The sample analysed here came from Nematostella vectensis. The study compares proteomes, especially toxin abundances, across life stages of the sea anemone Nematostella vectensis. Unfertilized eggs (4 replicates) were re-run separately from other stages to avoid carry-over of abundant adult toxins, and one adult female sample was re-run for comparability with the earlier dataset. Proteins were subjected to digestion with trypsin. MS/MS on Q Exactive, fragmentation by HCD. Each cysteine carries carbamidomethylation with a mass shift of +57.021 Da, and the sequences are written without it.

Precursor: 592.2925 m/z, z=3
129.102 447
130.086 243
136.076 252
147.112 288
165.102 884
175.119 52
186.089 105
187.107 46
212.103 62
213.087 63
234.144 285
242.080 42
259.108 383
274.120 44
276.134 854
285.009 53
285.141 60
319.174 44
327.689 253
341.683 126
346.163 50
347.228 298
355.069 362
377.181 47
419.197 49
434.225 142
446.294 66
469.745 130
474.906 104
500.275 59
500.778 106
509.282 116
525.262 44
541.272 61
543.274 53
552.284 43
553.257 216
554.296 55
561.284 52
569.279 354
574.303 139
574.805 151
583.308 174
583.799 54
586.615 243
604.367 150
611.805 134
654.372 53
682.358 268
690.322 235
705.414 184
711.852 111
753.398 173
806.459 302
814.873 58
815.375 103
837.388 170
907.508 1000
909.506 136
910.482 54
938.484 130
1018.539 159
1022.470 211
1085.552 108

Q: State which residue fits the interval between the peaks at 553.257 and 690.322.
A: The residue matching the gap of 137.065 is histidine (H), residue mass 137.059.

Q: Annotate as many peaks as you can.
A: y1 +K = 147.112, y4 +YQD = 553.257, y5 +H = 690.322, y6 +F = 837.388, y6++ = 419.197, y8 +NA = 1022.470, b5 = 569.279, b5++ = 285.141, b6 +I = 682.358, b6++ = 341.683, b7 +A = 753.398, b8++ +N = 434.225, b9 +A = 938.484, b9++ = 469.745, b10 +F = 1085.552, b10++ = 543.274, b11++ +H = 611.805, b14++ +YQD = 814.873, y1-H2O = 129.102, y1-NH3 = 130.086, b5-H2O++ = 276.134, a9 = 910.482, parent-NH3+++ = 586.615, imm(Y) = 136.076, b14++ isotope = 815.375

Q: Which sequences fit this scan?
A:
  NSRPNIANAFHYQDK, probability 99%

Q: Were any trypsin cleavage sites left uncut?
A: Count: 0.